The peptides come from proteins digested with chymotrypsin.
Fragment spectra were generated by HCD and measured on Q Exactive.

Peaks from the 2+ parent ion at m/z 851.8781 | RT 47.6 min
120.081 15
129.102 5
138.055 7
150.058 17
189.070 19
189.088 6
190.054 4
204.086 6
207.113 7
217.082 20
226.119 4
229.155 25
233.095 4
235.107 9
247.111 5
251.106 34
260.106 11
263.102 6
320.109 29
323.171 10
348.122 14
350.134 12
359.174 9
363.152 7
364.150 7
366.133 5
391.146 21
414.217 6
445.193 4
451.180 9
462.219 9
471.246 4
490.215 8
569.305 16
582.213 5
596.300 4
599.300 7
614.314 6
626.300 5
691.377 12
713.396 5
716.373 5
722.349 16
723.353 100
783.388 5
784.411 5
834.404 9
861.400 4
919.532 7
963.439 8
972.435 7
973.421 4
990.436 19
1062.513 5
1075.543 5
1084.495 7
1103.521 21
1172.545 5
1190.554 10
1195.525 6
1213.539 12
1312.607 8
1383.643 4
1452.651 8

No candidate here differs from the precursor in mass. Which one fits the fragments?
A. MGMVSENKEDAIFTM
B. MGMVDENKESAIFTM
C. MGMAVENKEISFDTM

C fits best. In terms of matched b and y ions, the counts are 6 for A, 6 for B and 16 for C.

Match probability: 99%
Peak labels: 150.06 y1, 251.11 y2, 366.13 y3, 1084.50 y9, 1213.54 y10, 1312.61 y11, 1383.64 y12, 189.07 b2, 320.11 b3, 391.15 b4, 490.22 b5, 861.40 b8, 990.44 b9, 1103.52 b10, 1190.55 b11, 1452.65 b13, 233.10 y2-H2O, 348.12 y3-H2O, 1195.53 y10-H2O, 972.44 b9-H2O, 1172.55 b11-H2O, 363.15 a4, 462.22 a5, 189.09 DT-CO internal, 207.11 SF-CO internal, 217.08 DT internal, 235.11 SF internal, 260.11 GMA internal, 263.10 FD internal, 350.13 SFD internal, 359.17 GMAV internal, 364.15 FDT internal, 451.18 SFDT internal, 120.08 imm. F